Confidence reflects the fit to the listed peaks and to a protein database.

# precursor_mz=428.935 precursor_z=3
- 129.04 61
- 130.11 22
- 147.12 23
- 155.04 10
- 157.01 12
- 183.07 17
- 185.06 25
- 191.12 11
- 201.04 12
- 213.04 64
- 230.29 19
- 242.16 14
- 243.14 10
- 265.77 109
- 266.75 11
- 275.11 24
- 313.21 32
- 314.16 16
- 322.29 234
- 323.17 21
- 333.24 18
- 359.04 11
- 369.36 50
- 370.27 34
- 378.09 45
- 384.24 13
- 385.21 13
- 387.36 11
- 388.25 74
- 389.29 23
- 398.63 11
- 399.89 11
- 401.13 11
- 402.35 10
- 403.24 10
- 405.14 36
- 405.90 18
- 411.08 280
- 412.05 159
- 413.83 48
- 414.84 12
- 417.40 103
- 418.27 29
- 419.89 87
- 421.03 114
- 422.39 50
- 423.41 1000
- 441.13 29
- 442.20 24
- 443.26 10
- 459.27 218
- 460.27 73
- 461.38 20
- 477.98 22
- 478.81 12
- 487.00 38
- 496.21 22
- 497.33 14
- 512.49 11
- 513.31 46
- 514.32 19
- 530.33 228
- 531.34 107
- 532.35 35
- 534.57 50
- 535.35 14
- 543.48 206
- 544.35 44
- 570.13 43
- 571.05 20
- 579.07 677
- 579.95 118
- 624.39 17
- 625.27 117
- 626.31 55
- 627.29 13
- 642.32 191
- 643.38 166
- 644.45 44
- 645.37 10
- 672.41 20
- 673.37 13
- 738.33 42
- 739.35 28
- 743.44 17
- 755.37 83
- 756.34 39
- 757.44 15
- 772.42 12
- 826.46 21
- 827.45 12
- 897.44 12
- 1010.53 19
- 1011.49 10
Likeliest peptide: KAIEAELAALKK (confidence 0.99)
Modifications: none
Molecular formula: C58H105N15O17
Calculated monoisotopic mass: 1283.7813 Da
Intensity explained: 45%
Cleavages seen: 10 of 11
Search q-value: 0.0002
Order not fixed by the main ion series: A5-E6
Interpreted peaks: 147.12 y1, 275.11 y2, 388.25 y3, 459.27 y4, 530.33 y5, 265.77 y5++, 322.29 y6++, 422.39 y8++, 487.00 y9++, 543.48 y10++, 579.07 y11++, 313.21 b3, 642.32 b6, 755.37 b7, 826.46 b8, 129.04 y1-H2O, 496.21 b5-NH3, 625.27 b6-NH3, 738.33 b7-NH3, 389.29 y3 13C, 460.27 y4 13C, 531.34 y5 13C, 626.31 b6-NH3 13C, 756.34 b7 13C, 827.45 b8 13C

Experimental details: Taxonomy: Chlamydomonas reinhardtii. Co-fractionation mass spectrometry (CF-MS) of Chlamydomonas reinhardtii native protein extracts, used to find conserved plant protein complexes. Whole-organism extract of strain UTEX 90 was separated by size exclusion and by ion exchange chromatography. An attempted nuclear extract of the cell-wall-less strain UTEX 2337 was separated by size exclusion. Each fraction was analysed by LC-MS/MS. The protease used was trypsin. Fragment m/z values are accurate only to about 0.5.